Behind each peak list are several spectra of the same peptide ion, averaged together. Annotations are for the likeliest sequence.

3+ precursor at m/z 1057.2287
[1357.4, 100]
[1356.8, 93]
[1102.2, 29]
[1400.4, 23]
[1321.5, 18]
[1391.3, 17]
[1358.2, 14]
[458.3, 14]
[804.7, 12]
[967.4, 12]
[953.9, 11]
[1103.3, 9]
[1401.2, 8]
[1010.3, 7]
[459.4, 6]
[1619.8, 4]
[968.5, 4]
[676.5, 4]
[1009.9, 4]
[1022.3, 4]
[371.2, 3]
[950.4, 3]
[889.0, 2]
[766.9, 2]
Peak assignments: 371.2 = y3; 458.3 = y4; 459.4 = y4 isotope; 676.5 = y6; 766.9 = b13-H2O++; 804.7 = y7 or y21+++; 889.0 = b15++; 953.9 = b16++; 967.4 = y8; 968.5 = y8 isotope; 1010.3 = b17++; 1102.2 = b19++; 1321.5 = b22++; 1356.8 = b23++; 1391.3 = b24-H2O++; 1400.4 = b24++; 1619.8 = y14
Interpretation: M(+15.99)RPEVEQELAHTLLLELLAYQFASPVR
Estimated confidence: probable
PTMs: oxidation on M1 | Bonds covered: 9 of 26 | From protein: Fatty acid synthase subunit alpha (fas2, Q10289) | Order not fixed by the main ion series: M1-L13, L18-A19, Y20-Q21, P25-R27

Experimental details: This one is from Schizosaccharomyces pombe. Fragmented by CID. The fragment scans are low resolution (about ±0.5 m/z).